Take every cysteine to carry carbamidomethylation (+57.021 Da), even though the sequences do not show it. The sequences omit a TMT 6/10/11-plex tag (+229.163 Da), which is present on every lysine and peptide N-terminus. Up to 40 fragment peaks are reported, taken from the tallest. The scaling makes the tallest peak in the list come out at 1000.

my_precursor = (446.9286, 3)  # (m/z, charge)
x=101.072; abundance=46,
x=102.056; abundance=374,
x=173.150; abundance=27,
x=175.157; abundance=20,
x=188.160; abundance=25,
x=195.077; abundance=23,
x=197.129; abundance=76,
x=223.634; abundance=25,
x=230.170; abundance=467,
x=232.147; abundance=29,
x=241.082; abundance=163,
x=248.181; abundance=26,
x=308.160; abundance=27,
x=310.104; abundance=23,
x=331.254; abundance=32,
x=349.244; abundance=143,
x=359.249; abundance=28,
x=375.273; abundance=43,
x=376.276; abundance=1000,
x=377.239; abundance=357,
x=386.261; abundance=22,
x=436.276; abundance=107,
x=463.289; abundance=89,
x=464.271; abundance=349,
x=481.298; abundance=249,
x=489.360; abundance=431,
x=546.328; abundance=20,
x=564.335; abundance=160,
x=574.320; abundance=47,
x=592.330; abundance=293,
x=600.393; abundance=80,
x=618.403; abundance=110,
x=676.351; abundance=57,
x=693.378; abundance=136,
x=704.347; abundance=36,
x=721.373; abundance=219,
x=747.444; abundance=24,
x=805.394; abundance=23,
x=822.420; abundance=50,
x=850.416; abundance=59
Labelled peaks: imm. Q = 101.07, imm. E = 102.06, cleaved tag = 230.17, a1 = 349.24, y1-NH3 = 359.25, y1 = 376.28, b1 = 377.24, a2 = 436.28, b2 = 464.27, y2 = 489.36, a3 = 564.34, b3-H2O = 574.32, b3 = 592.33, y3-H2O = 600.39, y3 = 618.40, a4 = 693.38, b4-NH3 = 704.35, b4 = 721.37, y4 = 747.44, a5 = 822.42, b5 = 850.42
Likeliest peptide: FSQEEIK
Reliability: high, 95%
Modified residues: only the fixed ones
Formula: C55[13C]8H101N11[15N]2O18
Intensity explained: 82%
Cleavages seen: 6 of 6
Stretches of unproven order: none

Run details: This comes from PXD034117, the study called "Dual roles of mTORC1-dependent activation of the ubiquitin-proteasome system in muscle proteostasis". The sample comes from Mus musculus. Sample details: material: skeletal muscle. Enzymatic digestion was performed using trypsin. Measurements were performed with Q Exactive HF as the instrument.